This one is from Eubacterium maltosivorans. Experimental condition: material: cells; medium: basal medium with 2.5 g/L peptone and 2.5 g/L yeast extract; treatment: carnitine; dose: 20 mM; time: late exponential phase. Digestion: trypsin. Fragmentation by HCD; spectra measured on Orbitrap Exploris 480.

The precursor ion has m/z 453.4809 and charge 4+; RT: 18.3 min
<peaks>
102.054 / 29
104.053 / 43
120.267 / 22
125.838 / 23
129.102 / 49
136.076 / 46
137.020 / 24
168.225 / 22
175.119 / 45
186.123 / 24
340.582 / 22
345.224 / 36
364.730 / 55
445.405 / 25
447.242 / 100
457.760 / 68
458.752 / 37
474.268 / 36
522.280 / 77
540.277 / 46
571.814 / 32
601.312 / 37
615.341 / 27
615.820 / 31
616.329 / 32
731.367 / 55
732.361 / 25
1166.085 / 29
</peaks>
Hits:
1. KTIEEMYGKDAAEAVR (confidence 0.90)
Precursor error: +0.8 ppm; Share of listed intensity explained: 36%; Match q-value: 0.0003; Measured neutral mass: 1809.894 Da
Explained peaks: y7 at 731.367, y10^2+ at 540.277, imm. Y at 136.076, y1 at 175.119, imm. M at 104.053, b5 at 601.312, y4 at 474.268, y3 at 345.224, imm. E at 102.054, b6 at 732.361